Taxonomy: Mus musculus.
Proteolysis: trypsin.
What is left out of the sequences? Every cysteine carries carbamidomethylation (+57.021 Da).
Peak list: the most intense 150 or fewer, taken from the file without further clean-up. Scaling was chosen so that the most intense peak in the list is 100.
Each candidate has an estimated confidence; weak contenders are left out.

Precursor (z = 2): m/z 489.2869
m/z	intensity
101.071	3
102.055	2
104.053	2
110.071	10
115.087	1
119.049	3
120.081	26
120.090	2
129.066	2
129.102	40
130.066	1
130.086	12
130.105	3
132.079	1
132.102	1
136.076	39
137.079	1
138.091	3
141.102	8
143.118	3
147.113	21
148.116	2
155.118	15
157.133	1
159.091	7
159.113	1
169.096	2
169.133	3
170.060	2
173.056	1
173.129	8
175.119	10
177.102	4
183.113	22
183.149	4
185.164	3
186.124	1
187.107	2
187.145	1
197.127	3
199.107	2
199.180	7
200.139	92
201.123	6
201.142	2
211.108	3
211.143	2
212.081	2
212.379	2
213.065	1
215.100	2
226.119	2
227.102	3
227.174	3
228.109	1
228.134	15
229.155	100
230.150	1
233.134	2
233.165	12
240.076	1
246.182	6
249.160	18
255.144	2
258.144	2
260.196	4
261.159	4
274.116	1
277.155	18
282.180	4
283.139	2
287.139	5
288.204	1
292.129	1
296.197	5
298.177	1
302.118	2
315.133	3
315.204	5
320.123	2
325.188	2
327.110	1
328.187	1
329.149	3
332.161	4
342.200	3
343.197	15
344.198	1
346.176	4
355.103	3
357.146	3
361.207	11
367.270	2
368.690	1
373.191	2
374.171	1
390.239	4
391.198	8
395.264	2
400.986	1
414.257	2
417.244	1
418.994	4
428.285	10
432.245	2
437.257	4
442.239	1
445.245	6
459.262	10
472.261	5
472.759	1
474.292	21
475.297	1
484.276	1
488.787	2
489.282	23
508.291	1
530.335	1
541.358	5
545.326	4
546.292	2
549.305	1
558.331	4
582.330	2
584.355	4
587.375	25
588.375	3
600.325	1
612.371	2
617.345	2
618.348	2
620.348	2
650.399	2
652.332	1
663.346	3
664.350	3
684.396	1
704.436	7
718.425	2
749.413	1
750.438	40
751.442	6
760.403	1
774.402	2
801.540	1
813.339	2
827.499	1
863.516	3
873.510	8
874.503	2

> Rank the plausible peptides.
{"NLYIIS[+27.9949]VK": "strong, 90%"}

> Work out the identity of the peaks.
y1 at 147.113; y2 at 246.182; y3 at 361.207; y4 at 474.292; y5 at 587.375; y6 at 750.438; y7 at 863.516; b2 at 228.134; b3 at 391.198; y1-H2O at 129.102; y1-NH3 at 130.086; y2-NH3 at 229.155; y3-H2O at 343.197; b2-NH3 at 211.108; b3-H2O at 373.191; b3-NH3 at 374.171; a2 at 200.139; internal S[+27.9949]V-CO at 187.107; internal II-CO at 199.180; internal S[+27.9949]V at 215.100; internal II at 227.174; internal LY-CO at 249.160; internal LY at 277.155; internal IS[+27.9949]V at 328.187; internal IIS[+27.9949] at 342.200; internal LYI at 390.239; Imm-Y at 136.076; y1-H2O M+1 at 130.105; Imm-Y M+1 at 137.079; y1 M+1 at 148.116; a2 M+1 at 201.142; y3-H2O M+1 at 344.198; y4 M+1 at 475.297; y5 M+1 at 588.375; y6 M+1 at 751.442